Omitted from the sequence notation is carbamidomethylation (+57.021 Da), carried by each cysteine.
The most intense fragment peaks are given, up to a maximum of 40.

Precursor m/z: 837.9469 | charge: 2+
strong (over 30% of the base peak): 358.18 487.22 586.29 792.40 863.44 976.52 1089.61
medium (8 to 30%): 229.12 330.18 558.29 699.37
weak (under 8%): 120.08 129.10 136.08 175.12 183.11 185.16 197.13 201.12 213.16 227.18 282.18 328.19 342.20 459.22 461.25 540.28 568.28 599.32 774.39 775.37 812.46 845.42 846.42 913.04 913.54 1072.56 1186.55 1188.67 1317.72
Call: (-17.03)-QFVEVLIAPSFSAGAR
Confidence: confident
Alternatives: none
PTMs: cyclisation to pyroglutamate on the N-terminus; Mass error: +0.9 ppm; Matched intensity: 96%; Cleavages seen: 8 of 15; Source protein: Bifunctional purine biosynthesis protein PurH (purH, Q0KEC0); Organism: Cupriavidus necator; Precursor neutral mass: 1673.879 Da; Stretches of unproven order: Q1-V3, P9-F11, S12-A15
Explained peaks: 120.08 = immonium F; 175.12 = y1; 185.16 = internal VL-28; 201.12 = internal VE-28; 213.16 = internal VL; 227.18 = internal LI; 229.12 = internal VE; 282.18 = internal IAP; 328.19 = internal VEV; 330.18 = a3; 342.20 = internal EVL; 358.18 = b3; 459.22 = a4; 461.25 = y5; 487.22 = b4; 558.29 = a5; 568.28 = b5-18; 586.29 = b5; 699.37 = b6; 774.39 = y8-18; 775.37 = y8-17; 792.40 = y8; 812.46 = b7; 845.42 = y9-18; 846.42 = y9-17; 863.44 = y9; 976.52 = y10; 1089.61 = y11; 1188.67 = y12; 1317.72 = y13

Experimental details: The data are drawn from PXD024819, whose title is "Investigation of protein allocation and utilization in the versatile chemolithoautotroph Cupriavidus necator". Sample organism: Cupriavidus necator H16. Recorded for this sample: strain: H16 (DSM 428); genome: GCA_000009285.2; material: whole cells; setting: chemostat steady state; medium: minimal medium, ammonium limitation (fructose carbon source); dilution rate: 0.25 per hour. The proteins had been digested by trypsin. Peptides were fragmented with HCD and the spectra were recorded on Q Exactive HF.